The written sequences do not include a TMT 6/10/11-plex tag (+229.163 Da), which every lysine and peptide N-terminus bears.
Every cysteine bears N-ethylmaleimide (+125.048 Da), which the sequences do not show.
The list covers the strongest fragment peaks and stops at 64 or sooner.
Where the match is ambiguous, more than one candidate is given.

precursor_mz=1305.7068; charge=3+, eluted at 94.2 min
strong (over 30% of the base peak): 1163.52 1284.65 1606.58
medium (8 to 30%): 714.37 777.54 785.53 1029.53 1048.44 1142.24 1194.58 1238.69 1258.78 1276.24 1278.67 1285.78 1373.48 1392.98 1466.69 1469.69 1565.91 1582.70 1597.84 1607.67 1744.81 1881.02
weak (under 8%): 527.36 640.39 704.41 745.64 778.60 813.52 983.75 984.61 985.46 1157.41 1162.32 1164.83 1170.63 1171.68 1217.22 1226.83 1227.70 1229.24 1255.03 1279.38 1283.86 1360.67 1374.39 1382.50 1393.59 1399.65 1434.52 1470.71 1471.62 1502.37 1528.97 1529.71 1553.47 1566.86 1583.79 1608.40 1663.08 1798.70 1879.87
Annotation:
785.53 → y5
1170.63 → y9
1399.65 → y11
1528.97 → y12
1606.58 → y24^2+
1663.08 → y25^2+
704.41 → b4
777.54 → b10^2+
983.75 → b13^2+
1048.44 → b14^2+
1194.58 → b16^2+
1258.78 → b17^2+
1373.48 → b19^2+
1466.69 → b21^2+
1565.91 → b23^2+
1744.81 → b24^2+
1163.52 → b24^3+
1238.69 → b26^3+
1276.24 → b27^3+
1392.98 → b20-H2O^2+
1171.68 → y9 isotope
Proposed peptides: {"TLM(ox)IPGPQLKPWEEYEETQGEAQKPQLA": 0.90}
PTMs: oxidation on M3
Formula: C168[13C]12H283N38[15N]3O53S
Mass error: +6.2 ppm
Share of listed intensity explained: 40%
Protein match: Large ribosomal subunit protein mL45 (Mrpl45, Q9D0Q7)
Location: 279-306
Taxon: Mus musculus
Neutral mass: 3914.099 Da
Residues whose order the peaks leave open: T1-M3, P5-K10, P11-E13, Y15-E16, T18-Q19, G20-E21, A22-Q23, P25-Q26

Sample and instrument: The biological material was derived from Mus musculus. Digestion: trypsin. Spectra were acquired by CID fragmentation; the instrument was LTQ Orbitrap Velos. Fragment tolerance: 0.5 m/z.